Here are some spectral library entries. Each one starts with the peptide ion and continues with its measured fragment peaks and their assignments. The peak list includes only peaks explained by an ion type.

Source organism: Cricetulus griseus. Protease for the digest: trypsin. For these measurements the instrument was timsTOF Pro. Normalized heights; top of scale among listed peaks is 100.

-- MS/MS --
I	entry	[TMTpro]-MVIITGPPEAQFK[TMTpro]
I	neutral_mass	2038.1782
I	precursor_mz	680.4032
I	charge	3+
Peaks
120.0820 : 35 imm F;
436.2580 : 31 b_1+;
451.3180 : 25 y_1+;
507.3280 : 7 a_2+;
535.3230 : 67 b_2+;
598.3900 : 26 y_2+;
648.4050 : 100 b_3+;
726.4460 : 14 y_3+;
761.4900 : 20 b_4+;
862.5380 : 17 b_5+;
901.5550 : 8 b_6-H2O+;
1120.6310 : 18 y_7+
Estimated confidence: 0.99

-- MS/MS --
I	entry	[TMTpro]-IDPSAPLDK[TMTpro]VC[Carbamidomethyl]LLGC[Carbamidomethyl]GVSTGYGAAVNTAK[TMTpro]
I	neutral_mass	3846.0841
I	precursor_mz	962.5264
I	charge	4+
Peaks
136.0770 : 52 imm Y;
451.3200 : 26 y_1+;
522.3550 : 29 y_2+;
533.3230 : 24 b_2+;
623.4020 : 29 y_3+;
720.4220 : 19 y_4-NH3+;
737.4450 : 72 y_4+;
773.4560 : 19 b_9++;
788.4440 : 31 b_5+;
836.5140 : 34 y_5+;
907.5530 : 17 y_6+;
959.5480 : 16 b_12++;
1644.9821 : 62 b_10+;
1805.0110 : 54 b_11+;
1918.0880 : 25 b_12+;
2031.1750 : 100 b_13+;
2248.2200 : 24 b_15+;
2404.3169 : 50 b_17+
Estimated confidence: 0.99

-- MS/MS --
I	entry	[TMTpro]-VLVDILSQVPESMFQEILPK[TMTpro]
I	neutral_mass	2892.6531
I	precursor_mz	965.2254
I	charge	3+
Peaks
120.0820 : 20 imm F;
199.1060 : 25 internal PE-CO;
227.1040 : 28 internal PE;
314.1350 : 6 internal PES;
329.1790 : 8 internal LSQ;
451.3220 : 6 y_1+;
548.3700 : 100 y_2+;
616.4310 : 9 b_3+;
661.4550 : 48 y_3+;
720.3000 : 18 internal PESMFQ;
731.4590 : 38 b_4+;
774.5400 : 32 y_4+;
844.5440 : 44 b_5+;
903.5840 : 16 y_5+;
957.6290 : 17 b_6+;
1026.6591 : 13 b_7-H2O+;
1031.6370 : 8 y_6+;
1044.6630 : 26 b_7+;
1172.7159 : 13 b_8+;
1271.7841 : 70 b_9+;
1622.8800 : 17 y_11+
Estimated confidence: 0.99